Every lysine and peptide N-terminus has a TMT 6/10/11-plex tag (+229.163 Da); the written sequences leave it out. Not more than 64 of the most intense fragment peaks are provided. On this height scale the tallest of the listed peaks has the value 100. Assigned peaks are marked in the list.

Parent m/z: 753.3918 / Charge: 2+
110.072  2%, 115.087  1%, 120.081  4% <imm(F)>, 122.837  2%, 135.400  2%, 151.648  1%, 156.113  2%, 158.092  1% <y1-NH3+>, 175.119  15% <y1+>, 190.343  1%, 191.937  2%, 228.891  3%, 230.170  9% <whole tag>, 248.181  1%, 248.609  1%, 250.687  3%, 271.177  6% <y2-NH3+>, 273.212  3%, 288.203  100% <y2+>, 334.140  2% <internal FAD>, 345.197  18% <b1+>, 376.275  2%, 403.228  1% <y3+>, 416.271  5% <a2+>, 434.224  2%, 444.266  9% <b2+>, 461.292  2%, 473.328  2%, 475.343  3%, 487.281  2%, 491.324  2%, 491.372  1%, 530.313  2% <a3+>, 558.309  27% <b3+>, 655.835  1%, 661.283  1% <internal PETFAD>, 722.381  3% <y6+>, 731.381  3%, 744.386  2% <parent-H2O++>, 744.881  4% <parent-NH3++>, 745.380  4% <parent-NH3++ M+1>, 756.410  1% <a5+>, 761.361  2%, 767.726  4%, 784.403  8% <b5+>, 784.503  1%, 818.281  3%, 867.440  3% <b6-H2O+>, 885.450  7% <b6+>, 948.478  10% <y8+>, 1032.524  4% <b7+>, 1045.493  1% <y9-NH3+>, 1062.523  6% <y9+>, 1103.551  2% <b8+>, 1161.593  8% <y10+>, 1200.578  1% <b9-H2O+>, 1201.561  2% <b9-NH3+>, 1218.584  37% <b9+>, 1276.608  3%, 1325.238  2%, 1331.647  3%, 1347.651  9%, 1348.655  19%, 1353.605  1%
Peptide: DVNPETFADIR, firm, 99%
Chemical formula: C63[13C]4H105N16[15N]O22; Mass error: -2.3 ppm; Share of listed intensity explained: 77%; Cleavages seen: 9 of 10; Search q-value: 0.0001; Neutral mass: 1504.769 Da; Residues the ladder does not order: P4-E5

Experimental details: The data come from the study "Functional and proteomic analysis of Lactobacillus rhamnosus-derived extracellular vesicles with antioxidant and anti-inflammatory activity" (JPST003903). Derived from Lacticaseibacillus rhamnosus. Conditions of this sample: strain: BS-Pro-8 (KCTC 15876BP); material: bacterial vesicles (extracellular vesicles and cell-derived vesicles, pooled); method: TMT 6-plex, nano-LC C18, Orbitrap Exploris 480; tmt channels: extracellular vesicles and cell-derived vesicles. Cleavage enzyme: trypsin. Tandem mass spectra were obtained by HCD.